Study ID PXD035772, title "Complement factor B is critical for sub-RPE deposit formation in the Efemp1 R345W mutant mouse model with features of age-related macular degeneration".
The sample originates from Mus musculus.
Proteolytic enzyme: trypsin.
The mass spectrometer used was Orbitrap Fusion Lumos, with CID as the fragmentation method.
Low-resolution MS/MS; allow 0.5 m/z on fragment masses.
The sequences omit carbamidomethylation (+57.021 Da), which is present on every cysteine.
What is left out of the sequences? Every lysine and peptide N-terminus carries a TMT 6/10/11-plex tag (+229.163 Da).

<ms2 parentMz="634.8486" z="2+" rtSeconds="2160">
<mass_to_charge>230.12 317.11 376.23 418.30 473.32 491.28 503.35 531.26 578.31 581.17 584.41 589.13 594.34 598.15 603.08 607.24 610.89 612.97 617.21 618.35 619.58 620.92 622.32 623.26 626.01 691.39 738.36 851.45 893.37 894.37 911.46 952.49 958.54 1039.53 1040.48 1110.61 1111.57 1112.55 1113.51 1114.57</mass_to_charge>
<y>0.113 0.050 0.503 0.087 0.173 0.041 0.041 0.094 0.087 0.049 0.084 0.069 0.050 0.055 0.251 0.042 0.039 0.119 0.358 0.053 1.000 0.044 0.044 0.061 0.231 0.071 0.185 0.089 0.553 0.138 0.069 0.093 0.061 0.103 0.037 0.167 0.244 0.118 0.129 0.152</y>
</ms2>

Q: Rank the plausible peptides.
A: STICSDK, very high, 99%

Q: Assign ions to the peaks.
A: 893.37: b6 | 376.23: y1 | 626.01: parent-18(2+) | 738.36: y4 | 473.32: y2-18 | 894.37: b6 M+1 | 531.26: b3 | 952.49: y6 | 851.45: y5 | 418.30: b2 | 578.31: y3 | 691.39: b4 | 317.11: b1 | 491.28: y2 | 503.35: a3

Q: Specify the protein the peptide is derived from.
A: Sodium/potassium-transporting ATPase subunit alpha-1 (Atp1a1, Q8VDN2), residues 371 to 377; it is shared, with other genes numbering 3.

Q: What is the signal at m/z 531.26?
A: The peak at m/z 531.26 belongs to b3, i.e. the first 3 residues (STI), charge 1+.

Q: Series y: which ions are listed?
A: y1, y2, y3, y4, y5 and y6.

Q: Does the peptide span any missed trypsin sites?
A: Missed sites: 0.